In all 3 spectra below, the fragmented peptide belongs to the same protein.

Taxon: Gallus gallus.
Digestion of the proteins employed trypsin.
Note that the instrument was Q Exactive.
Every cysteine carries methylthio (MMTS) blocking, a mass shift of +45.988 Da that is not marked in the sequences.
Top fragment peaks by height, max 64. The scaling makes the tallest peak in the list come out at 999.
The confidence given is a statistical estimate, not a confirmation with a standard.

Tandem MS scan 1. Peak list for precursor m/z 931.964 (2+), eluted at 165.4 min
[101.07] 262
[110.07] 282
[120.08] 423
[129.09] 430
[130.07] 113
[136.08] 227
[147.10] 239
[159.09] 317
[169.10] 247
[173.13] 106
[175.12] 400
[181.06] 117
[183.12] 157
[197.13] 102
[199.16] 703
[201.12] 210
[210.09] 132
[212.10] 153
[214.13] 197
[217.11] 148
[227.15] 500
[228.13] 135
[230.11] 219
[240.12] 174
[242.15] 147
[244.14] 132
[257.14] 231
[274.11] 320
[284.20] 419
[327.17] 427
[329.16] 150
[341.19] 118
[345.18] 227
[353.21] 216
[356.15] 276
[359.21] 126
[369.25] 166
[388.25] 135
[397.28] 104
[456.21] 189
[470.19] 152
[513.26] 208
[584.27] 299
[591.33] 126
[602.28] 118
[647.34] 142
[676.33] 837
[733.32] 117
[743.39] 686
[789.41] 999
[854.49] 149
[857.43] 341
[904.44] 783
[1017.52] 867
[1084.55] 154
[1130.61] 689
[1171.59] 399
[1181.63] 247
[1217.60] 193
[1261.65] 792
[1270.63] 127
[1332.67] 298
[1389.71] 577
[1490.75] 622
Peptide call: ESGVTGAMLLDLPACALR
Confidence in the match: 0.99
Identified fragments:
ion	m/z
y7+	789.41
y9+	1017.52
y6+	676.33
y11+	1261.65
y8+	904.44
y10+	1130.61
y14+	1490.75
y13+	1389.71
y1+	175.12
b3+	274.11
b7-H2O+	584.27
int(SGVT)	345.18
b5-H2O+	456.21
b7+	602.28
b8+	733.32

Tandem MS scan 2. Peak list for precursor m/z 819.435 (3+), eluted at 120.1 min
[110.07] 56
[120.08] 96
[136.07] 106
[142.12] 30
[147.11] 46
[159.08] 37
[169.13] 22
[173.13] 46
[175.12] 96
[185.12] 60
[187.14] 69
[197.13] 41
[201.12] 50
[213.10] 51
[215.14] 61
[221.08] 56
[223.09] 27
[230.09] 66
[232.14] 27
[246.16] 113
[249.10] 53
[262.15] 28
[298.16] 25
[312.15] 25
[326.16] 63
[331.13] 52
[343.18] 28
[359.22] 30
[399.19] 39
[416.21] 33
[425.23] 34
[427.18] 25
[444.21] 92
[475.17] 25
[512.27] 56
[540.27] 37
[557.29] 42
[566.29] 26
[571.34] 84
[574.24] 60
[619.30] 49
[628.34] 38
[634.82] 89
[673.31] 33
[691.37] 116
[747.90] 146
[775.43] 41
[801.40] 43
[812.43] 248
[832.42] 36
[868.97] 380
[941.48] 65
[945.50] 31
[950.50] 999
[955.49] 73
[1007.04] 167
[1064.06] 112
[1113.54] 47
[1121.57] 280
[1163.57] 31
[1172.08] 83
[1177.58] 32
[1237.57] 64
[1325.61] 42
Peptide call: LTDNIYLEILHSSRPELSEAR
Confidence in the match: 0.99
Identified fragments:
ion	m/z
y16++	950.50
y15++	868.97
y19++	1121.57
y14++	812.43
y17++	1007.04
y13++	747.90
y12++	691.37
y2+	246.16
y18++	1064.06
immonium Y	136.07
y1+	175.12
b4+	444.21
y11++	634.82
y20++	1172.08
a2+	187.14
b16++	941.48
b2+	215.14
immonium H	110.07
int(TDN)	331.13
int(LS)	201.12
int(LS-CO)	173.13
y7+	801.40
b5+	557.29
b2-H2O+	197.13
b5-NH3+	540.27
a4+	416.21
y20-NH3++	1163.57
y10++	566.29
b4-NH3+	427.18
b3-H2O+	312.15

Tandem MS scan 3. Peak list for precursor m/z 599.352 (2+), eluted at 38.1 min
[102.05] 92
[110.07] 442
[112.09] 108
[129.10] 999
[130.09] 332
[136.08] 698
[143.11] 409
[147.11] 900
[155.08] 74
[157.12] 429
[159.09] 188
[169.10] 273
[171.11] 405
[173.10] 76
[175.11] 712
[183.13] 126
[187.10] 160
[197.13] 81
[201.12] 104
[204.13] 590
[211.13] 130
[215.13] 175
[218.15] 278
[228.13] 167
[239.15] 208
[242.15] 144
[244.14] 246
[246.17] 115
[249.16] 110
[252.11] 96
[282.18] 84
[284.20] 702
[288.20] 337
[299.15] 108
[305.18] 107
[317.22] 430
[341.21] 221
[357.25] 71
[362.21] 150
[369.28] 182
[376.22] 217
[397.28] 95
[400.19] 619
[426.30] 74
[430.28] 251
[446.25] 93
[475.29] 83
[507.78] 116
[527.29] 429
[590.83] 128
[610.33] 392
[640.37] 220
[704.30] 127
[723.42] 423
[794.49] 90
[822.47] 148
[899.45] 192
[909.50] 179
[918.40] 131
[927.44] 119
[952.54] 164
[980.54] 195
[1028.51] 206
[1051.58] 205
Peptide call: RQDPIIVSAAK
Confidence in the match: 0.99
Identified fragments:
ion	m/z
y1-H2O+	129.10
y1+	147.11
b3+	400.19
b6+	723.42
b5+	610.33
y1-NH3+	130.09
y2+	218.15
y4+	376.22
b10+	1051.58
b9+	980.54
b6++	362.21
b7+	822.47
parent-NH3++	590.83
immonium R-NH3	112.09
y2-NH3+	201.12
b8-H2O++	446.25
a7+	794.49
y5+	475.29

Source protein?
Deoxynucleoside triphosphate triphosphohydrolase SAMHD1 (SAMHD1, Q5ZJL9).

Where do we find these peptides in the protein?
ESGVTGAMLLDLPACALR (62-79), LTDNIYLEILHSSRPELSEAR (413-433), RQDPIIVSAAK (548-558).

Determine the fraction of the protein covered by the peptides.
The covered part amounts to 50 of 614 residues (8%).